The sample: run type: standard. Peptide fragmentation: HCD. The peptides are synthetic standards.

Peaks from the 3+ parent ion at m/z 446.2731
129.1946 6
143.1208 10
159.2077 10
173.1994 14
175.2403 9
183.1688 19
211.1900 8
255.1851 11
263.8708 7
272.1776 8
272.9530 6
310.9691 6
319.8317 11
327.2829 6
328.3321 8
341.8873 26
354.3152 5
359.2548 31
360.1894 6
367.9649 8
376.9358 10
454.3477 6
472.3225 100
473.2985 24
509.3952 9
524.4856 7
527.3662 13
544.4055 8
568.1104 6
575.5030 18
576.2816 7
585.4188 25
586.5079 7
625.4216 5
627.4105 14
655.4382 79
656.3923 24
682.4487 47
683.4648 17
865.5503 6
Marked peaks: no ion series assigned
Match: AVRISQPLLSPR
Conf.: 0.60
Other contenders: anything else, 0.40
Precursor neutral mass: 1335.797 Da